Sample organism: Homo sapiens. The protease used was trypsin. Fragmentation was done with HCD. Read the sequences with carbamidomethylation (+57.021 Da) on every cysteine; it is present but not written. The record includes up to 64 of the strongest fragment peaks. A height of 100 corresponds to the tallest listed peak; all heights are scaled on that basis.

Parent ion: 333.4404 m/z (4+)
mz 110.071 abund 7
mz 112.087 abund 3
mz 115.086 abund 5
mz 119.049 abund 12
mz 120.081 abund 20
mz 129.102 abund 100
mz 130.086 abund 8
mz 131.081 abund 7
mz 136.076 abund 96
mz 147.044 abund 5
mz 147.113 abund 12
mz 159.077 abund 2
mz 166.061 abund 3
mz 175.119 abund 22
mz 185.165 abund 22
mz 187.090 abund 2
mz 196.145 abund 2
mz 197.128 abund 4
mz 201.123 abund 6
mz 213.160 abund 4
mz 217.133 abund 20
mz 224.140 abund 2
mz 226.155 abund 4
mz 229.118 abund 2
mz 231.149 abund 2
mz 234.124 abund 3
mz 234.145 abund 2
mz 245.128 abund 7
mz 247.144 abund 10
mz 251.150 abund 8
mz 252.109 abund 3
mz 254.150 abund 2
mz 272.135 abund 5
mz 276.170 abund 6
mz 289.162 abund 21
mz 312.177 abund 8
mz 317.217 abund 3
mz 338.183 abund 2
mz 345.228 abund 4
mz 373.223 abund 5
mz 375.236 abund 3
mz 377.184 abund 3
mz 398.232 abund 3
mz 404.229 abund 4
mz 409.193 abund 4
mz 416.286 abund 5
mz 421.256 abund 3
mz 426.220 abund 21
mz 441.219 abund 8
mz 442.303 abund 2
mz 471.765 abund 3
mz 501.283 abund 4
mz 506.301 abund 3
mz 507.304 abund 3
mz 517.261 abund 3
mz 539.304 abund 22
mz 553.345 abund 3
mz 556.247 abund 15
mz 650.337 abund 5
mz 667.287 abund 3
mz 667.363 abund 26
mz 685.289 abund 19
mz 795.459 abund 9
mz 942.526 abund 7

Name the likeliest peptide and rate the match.
1) YKPFKQLHNR - 99%

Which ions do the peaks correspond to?
110.071 (immonium H); 112.087 (immonium R-NH3); 120.081 (immonium F); 136.076 (immonium Y); 175.119 (y(1)); 217.133 (internal PF-CO); 226.155 (internal KP); 245.128 (internal PF); 251.150 (internal LH); 252.109 (internal HN); 272.135 (y(2)-NH3); 276.170 (internal FK); 289.162 (y(2)); 373.223 (internal KPF); 398.232 (y(6) 2+); 404.229 (internal FKQ); 409.193 (y(3)-NH3); 426.220 (y(3)); 471.765 (y(7) 2+); 501.283 (internal PFKQ); 507.304 (internal KQLH); 539.304 (y(4)); 650.337 (y(5)-NH3); 667.363 (y(5)); 795.459 (y(6)); 942.526 (y(7))

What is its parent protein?
Poly [ADP-ribose] polymerase 1 (PARP1, P09874), residues 848 to 857.

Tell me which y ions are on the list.
y1, y2, y3, y4, y5, y6 and y7.

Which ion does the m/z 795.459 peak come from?
That's y(6) at m/z 795.459, in other words the last 6 residues (KQLHNR), charge 1+.